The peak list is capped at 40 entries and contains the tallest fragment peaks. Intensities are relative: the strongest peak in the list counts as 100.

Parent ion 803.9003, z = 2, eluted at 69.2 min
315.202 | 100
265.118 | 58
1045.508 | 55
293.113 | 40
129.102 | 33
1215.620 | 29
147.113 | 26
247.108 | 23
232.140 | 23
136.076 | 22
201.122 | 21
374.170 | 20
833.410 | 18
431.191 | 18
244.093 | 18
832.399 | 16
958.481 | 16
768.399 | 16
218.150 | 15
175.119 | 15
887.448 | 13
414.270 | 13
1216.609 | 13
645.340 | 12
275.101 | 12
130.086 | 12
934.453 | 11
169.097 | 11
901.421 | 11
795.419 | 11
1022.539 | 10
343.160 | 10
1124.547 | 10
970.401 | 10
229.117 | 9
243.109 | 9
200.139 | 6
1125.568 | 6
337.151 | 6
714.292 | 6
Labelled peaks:
y1 +K 147.11
y2 +A 218.15
y3 +P 315.20
y4 +V 414.27
y6 +C[Carbamidomethyl]A 645.34
y8 +NQ 887.45
y9 +A 958.48
y10 +S 1045.51
y12 +GL 1215.62
b2 +EY 293.11
y1-H2O 129.10
y1-NH3 130.09
y2-H2O 200.14
y2-NH3 201.12
b2-H2O 275.10
b3-H2O 374.17
b4-H2O 431.19
a2 265.12
internal PA 169.10
internal NQ 243.11
immonium Y 136.08
First choice: EYVGLSANQC[Carbamidomethyl]AVPAK 0.99
PTMs: carbamidomethylation on C10
Chemical formula: C69H111N19O23S
Monoisotopic mass: 1605.7821 Da
From protein: Trefoil factor 3 (TFF3, Q07654)
Protein's organism: Homo sapiens
Measured neutral mass: 1605.786 Da
Order not fixed by the main ion series: E1-Y2, G4-L5, N8-Q9, C10-A11

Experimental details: The sample comes from Homo sapiens. Sample details: material: colon mucosa biopsy; clinical group: rheumatoid arthritis, gastrointestinal healthy; method: label-free LC-MS/MS, Q Exactive Plus, positive DDA. Note that fragmentation was by HCD.